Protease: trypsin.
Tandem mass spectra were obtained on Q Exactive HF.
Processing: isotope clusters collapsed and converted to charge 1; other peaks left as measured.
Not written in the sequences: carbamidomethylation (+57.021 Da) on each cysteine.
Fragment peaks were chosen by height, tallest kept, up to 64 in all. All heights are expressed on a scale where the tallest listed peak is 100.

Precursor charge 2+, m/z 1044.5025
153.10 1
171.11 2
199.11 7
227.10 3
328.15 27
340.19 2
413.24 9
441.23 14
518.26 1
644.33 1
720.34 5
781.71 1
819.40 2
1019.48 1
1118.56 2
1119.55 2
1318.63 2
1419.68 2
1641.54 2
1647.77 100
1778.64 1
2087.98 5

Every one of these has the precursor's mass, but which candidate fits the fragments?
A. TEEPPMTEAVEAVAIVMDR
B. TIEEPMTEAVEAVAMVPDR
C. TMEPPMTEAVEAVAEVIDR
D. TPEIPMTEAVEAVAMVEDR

TPEIPMTEAVEAVAMVEDR, labeled D. b and y ions matched in the spectrum: 0 for A, 0 for B, 0 for C and 11 for D.

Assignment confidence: 99%
Ion assignments:
y4	518.26
y6	720.34
y7	819.40
y9	1019.48
y10	1118.56
y12	1318.63
y13	1419.68
y15	1647.77
b2	199.11
b3	328.15
b4	441.23
a2	171.11
a4	413.24
internal PE	227.10
internal PEI	340.19